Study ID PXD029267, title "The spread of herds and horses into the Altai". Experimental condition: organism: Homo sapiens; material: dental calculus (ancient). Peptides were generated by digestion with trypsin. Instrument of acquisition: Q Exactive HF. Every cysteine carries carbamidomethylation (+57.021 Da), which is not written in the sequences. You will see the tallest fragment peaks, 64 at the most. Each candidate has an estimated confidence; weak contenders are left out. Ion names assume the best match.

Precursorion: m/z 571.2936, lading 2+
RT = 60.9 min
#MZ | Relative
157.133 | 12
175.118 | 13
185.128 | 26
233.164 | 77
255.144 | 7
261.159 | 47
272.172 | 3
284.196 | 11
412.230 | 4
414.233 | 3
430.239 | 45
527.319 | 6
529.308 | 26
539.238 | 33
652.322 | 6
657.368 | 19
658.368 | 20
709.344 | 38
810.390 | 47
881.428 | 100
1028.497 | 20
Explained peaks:
175.12 y1
539.24 y4
652.32 y5
709.34 y6
810.39 y7
881.43 y8
1028.50 y9
261.16 b2
233.16 a2
Best candidate: IFATGLGFCR (confidence 0.99)
Mods: only the fixed ones | Formula: C52H80N14O13S | Monoisotopic mass: 1140.5750 Da | Error: -2.1 ppm | Intensity explained: 67% | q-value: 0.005